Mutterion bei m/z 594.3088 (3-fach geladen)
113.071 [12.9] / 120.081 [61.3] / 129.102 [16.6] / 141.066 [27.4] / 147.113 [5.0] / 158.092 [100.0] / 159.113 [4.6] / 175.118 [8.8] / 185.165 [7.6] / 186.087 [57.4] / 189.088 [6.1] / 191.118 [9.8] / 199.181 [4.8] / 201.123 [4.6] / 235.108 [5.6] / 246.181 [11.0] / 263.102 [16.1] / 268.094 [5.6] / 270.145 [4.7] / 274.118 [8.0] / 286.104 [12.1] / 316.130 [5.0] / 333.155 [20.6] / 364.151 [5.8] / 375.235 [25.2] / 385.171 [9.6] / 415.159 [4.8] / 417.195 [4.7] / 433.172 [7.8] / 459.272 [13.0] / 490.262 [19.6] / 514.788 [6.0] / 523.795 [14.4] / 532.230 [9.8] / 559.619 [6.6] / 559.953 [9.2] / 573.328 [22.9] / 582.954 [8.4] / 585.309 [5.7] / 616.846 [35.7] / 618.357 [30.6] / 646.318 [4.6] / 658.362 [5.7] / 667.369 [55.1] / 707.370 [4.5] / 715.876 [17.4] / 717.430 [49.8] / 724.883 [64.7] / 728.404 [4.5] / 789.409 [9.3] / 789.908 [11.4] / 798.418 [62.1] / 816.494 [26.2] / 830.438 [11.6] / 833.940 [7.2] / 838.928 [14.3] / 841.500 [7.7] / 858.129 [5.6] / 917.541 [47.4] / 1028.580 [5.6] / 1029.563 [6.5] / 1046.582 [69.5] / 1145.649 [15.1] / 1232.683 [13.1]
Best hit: NAFDTSVETVVKDSLR, probability 99%
Backbone bonds with an ion: 14 of 15; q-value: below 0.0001; Measured neutral mass: 1779.905 Da; Order not shown by the fragments: S14-L15
Assignments: F immonium = 120.081, a(2)+ = 158.092, y(1)+ = 175.118, b(2)+ = 186.087, int(TS) = 189.088, int(TV) = 201.123, int(FD-CO) = 235.108, int(FD) = 263.102, b(3)-NH3+ = 316.130, b(3)+ = 333.155, int(FDT) = 364.151, y(3)+ = 375.235, int(TSVE) = 417.195, y(8)++ = 459.272, y(4)+ = 490.262, y(9)-H2O++ = 514.788, y(9)++ = 523.795, y(10)++ = 573.328, y(11)++ = 616.846, y(5)+ = 618.357, y(12)-H2O++ = 658.362, y(12)++ = 667.369, y(13)-H2O++ = 715.876, y(6)+ = 717.430, y(13)++ = 724.883, y(14)-H2O++ = 789.409, y(14)-NH3++ = 789.908, y(14)++ = 798.418, y(7)+ = 816.494, y(15)++ = 833.940, y(8)+ = 917.541, y(9)-H2O+ = 1028.580, y(9)-NH3+ = 1029.563, y(9)+ = 1046.582, y(10)+ = 1145.649, y(11)+ = 1232.683

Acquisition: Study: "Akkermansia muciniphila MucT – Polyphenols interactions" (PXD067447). Source species: Akkermansia muciniphila ATCC BAA-835. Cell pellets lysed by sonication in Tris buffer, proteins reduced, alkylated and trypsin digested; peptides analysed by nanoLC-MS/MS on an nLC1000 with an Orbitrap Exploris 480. Sample details: strain: MucT (ATCC BAA-835); material: cells; medium: basal medium; treatment: vehicle control; time: 12 h. Protein cleavage by trypsin. Acquisition: HCD on Orbitrap Exploris 480.